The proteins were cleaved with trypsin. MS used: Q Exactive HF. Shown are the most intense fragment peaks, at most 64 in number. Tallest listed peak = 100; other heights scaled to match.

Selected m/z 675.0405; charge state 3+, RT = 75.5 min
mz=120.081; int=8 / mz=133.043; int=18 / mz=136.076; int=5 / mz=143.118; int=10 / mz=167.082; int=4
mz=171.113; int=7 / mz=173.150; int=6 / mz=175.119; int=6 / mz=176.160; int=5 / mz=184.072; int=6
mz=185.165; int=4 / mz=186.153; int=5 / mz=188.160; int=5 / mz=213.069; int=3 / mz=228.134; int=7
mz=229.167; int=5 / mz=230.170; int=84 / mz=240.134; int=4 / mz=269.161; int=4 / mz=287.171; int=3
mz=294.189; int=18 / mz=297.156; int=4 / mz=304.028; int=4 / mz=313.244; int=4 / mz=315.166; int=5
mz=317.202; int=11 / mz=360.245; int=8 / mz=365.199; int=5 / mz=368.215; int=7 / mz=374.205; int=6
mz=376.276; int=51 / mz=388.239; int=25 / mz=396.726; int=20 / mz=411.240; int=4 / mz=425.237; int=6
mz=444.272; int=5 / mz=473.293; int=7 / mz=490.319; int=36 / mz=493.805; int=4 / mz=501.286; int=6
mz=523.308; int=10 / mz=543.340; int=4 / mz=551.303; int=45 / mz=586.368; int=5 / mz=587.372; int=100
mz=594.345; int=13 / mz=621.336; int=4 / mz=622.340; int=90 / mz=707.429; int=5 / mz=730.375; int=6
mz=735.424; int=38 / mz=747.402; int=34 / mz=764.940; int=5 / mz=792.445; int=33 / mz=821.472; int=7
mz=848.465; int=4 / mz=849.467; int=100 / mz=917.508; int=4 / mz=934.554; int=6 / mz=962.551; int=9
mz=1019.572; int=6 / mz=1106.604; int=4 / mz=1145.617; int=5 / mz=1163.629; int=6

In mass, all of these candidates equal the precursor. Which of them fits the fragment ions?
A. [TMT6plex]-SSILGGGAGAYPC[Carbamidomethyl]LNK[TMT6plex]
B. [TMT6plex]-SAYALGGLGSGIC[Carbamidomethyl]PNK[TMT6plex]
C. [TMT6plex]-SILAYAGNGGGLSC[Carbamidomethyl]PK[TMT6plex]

Choose B, [TMT6plex]-SAYALGGLGSGIC[Carbamidomethyl]PNK[TMT6plex].

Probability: 0.99
Marked peaks:
133.043 → C(cam) immonium
136.076 → Y immonium
143.118 → internal LG-CO
171.113 → internal LG
228.134 → internal LGG
230.170 → whole tag
294.189 → y3^2
315.166 → internal GLGS
317.202 → b1
360.245 → a2
374.205 → y4^2
376.276 → y1
388.239 → b2
473.293 → y2-NH3
490.319 → y2
523.308 → a3
551.303 → b3
587.372 → y3
594.345 → a4
622.340 → b4
707.429 → a5
730.375 → y4-NH3
735.424 → b5
747.402 → y4
792.445 → b6
821.472 → a7
849.467 → b7
917.508 → y6
934.554 → a8
962.551 → b8
1019.572 → b9
1106.604 → b10
1145.617 → b11-H2O
1163.629 → b11